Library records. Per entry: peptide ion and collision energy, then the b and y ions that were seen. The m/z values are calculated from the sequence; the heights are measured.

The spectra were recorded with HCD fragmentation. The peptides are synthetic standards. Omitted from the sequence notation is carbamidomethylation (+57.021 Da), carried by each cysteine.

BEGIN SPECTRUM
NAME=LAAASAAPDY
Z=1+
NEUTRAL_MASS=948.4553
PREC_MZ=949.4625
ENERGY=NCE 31
      m/e rel. int. Annotation
=============================
 556.3090        14        b7
 485.2718        57        b6
 465.1980        32        y4
 414.2347        31        b5
 394.1609       100        y3
 327.2027        23        b4
 297.1081        11        y2
 256.1656        34        b3
 185.1284        10        b2
 182.0812         1        y1
END SPECTRUM

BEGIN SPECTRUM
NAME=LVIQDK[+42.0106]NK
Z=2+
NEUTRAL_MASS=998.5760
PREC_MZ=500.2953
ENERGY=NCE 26
      m/e rel. int. Annotation
=============================
 886.4993        10        y7
 787.4308       100        y6
 674.3468        35        y5
 546.2882        21        y4
 443.7533         2      y7^2
 431.2613         5        y3
 394.2191        31      y6^2
 337.6770         2      y5^2
 326.2438         4        b3
 261.1557         3        y2
 213.1598        44        b2
 147.1128         2        y1
END SPECTRUM

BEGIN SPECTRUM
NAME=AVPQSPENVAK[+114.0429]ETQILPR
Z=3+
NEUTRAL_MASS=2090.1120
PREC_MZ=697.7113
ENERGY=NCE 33
      m/e rel. int. Annotation
=============================
1608.8704        15       y13
1382.7750         9       y11
1169.6637        60        y9
1098.6266        47        y8
 961.0105        17     y16^2
 856.4887       100        y7
 848.4548        29     y14^2
 823.3945        20        b8
 804.9388        30     y13^2
 727.4461        92        y6
 634.8697        10     y10^2
 626.3984        43        y5
 585.3355        14      y9^2
 549.8170        14      y8^2
 498.3398        43        y4
 385.2558        56        y3
 272.1717        86        y2
 268.1656        13        b3
 175.1190        19        y1
 171.1128        18        b2
END SPECTRUM

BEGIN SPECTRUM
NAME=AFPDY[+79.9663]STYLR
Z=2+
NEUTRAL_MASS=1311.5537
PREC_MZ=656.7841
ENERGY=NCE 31
      m/e rel. int. Annotation
=============================
1094.4554        15        y8
 997.4026        10        y7
 882.3757         6        y6
 639.3461         3        y5
 621.2656         2      y9^2
 552.3140         1        y4
 547.7313       100      y8^2
 451.2664         1        y3
 288.2030         1        y2
 219.1128         2        b2
 175.1190         3        y1
END SPECTRUM

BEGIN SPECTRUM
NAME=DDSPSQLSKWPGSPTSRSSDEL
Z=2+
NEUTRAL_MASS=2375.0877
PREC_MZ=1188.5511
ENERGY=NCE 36
      m/e rel. int. Annotation
=============================
1546.7496         2       y14
1418.6547        17       y13
1232.5753       100       y12
1144.5270        16       b10
1135.5226        11       y11
1123.0038         2     b21^2
1078.5011         5       y10
1073.5242        10     y20^2
1058.4825         5     b20^2
1030.0082         8     y19^2
1000.9691         1     b19^2
 991.4691        20        y9
 958.4476         2        b9
 830.3527         6        b8
 793.3687         3        y7
 743.3206        16        b7
 706.3366         2        y6
 630.2366        10        b6
 616.7913         2     y12^2
 502.1780         4        b5
 415.1460         4        b4
 318.0932         7        b3
 231.0612         5        b2
END SPECTRUM

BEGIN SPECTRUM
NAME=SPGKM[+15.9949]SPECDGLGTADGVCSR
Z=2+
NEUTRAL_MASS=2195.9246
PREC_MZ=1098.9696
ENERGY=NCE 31
      m/e rel. int. Annotation
=============================
1827.7306         7       y17
1680.6952        23       y16
1619.6676         5       b16
1593.6632        44       y15
1496.6105         3       y14
1367.5679        13       y13
1275.5344         3       b12
1207.5372        12       y12
1105.4288        15       b10
1092.5103        63       y11
1055.4535         9     y20^2
1035.4888        10       y10
1006.9272        15     y19^2
 978.4164         6     y18^2
 922.4047        22        y9
 865.3832         8        y8
 830.3713         5        b8
 797.3352         7     y15^2
 764.3356        11        y7
 693.2985         9        y6
 604.2759        16        b6
 578.2715       100        y5
 521.2501         4        y4
 517.2439        14        b5
 422.1816        15        y3
 370.2085        28        b4
 262.1510         8        y2
 242.1135         6        b3
 185.0921        11        b2
 175.1190         9        y1
END SPECTRUM

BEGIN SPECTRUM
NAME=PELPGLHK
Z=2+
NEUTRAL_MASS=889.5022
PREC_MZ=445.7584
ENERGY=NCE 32
      m/e rel. int. Annotation
=============================
 793.4567        19        y7
 664.4141        33        y6
 607.3450         5        b6
 551.3300        74        y5
 494.2609         5        b5
 454.2773         8        y4
 397.2558         4        y3
 372.7056         3      b7^2
 340.1867        21        b3
 284.1717        25        y2
 276.1686         2      y5^2
 227.1026       100        b2
 147.1128        14        y1
END SPECTRUM

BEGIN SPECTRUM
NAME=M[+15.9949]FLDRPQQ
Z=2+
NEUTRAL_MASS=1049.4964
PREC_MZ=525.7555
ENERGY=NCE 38
      m/e rel. int. Annotation
=============================
 903.4683        35        y7
 756.3999       100        y6
 643.3158        75        y5
 528.2889        30        y4
 408.1952         8        b3
 372.1878        24        y3
 295.1111        16        b2
 275.1350         2        y2
 147.0764        15        y1
END SPECTRUM

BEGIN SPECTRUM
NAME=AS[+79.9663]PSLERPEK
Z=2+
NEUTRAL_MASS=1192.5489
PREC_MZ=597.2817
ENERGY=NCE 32
      m/e rel. int. Annotation
=============================
 955.5208        15        y8
 858.4680       100        y7
 771.4359        39        y6
 658.3519        42        y5
 529.3093        22        y4
 478.2640        89      y8^2
 429.7376         2      y7^2
 386.2216         2      y6^2
 373.2082        18        y3
 239.0428         6        b2
 147.1128        10        y1
END SPECTRUM